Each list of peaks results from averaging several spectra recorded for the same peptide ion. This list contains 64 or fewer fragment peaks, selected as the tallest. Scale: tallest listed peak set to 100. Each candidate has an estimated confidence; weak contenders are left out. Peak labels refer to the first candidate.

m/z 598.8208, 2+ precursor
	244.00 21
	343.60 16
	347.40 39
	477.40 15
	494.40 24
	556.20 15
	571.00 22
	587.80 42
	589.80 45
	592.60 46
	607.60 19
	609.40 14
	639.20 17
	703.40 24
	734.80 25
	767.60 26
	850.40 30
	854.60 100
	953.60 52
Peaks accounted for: 347.40: y3 +SLK; 494.40: y4 +F; 607.60: y5 +I; 767.60: y6 +C(+57.02); 854.60: y7 +S; 953.60: y8 +V; 244.00: b3 +SGV; 703.40: b7; 850.40: b8 +F; 477.40: y4-NH3 or y8^2+; 589.80: prec-H2O^2+
Call: SGVVSC(+57.02)IFSLK
Confidence: secure, 99%
Molecular formula: C53H89N13O16S
Explained intensity: 67%
Bond coverage: 6 of 10
Stretches of unproven order: S1-V3, S9-K11

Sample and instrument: The sample is from Danio rerio. The peptide ions were fragmented by CID. Fragments were measured at unit resolution, so match them within 0.5 m/z.